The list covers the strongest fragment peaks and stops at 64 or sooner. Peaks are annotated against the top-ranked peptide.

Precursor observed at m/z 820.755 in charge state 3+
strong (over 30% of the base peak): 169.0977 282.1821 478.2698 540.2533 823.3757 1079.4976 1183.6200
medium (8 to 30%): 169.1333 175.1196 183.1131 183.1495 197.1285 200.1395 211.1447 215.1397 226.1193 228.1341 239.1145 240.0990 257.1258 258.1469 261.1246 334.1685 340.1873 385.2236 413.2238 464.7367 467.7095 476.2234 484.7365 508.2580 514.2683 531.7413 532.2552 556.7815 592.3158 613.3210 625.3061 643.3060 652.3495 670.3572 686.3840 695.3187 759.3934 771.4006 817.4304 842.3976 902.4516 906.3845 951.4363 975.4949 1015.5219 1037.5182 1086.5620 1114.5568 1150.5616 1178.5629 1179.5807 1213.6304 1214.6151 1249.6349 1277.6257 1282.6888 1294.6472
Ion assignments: 169.0977 -> internal PA, 169.1333 -> internal VP-CO, 197.1285 -> internal VP, 200.1395 -> internal QV-CO, 228.1341 -> internal QV, 257.1258 -> internal QQ, 258.1469 -> internal KE, 282.1821 -> internal PAL, 385.2236 -> b3, 413.2238 -> internal PALM, 467.7095 -> b7-NH3++, 476.2234 -> b7++, 508.2580 -> y8++, 514.2683 -> y4, 531.7413 -> b8-NH3++, 532.2552 -> b4, 540.2533 -> b8++, 592.3158 -> y10++, 625.3061 -> y5-H2O, 643.3060 -> y5, 670.3572 -> internal PALMKE, 695.3187 -> b5, 771.4006 -> y6, 823.3757 -> b6, 902.4516 -> y7, 951.4363 -> b7, 1015.5219 -> y8, 1079.4976 -> b8, 1086.5620 -> y9, 1150.5616 -> a9, 1178.5629 -> b9, 1183.6200 -> y10, 1213.6304 -> b10-CH4SO, 1249.6349 -> a10, 1277.6257 -> b10, 1282.6888 -> y11
First choice: LRDM(+15.99)YQQQVVPALMKEFGYK
Estimated confidence: confident
Bond coverage: 14 of 19
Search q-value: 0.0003
Source protein: Large ribosomal subunit protein uL5 (rplE, A0A0K2G9J7)
Protein positions: 40-59
Taxon: Nitrospira moscoviensis
Neutral mass: 2459.243 Da

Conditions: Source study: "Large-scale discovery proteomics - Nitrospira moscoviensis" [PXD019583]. Species of origin: Nitrospira moscoviensis. Protease: trypsin. Acquisition instrument: Q Exactive.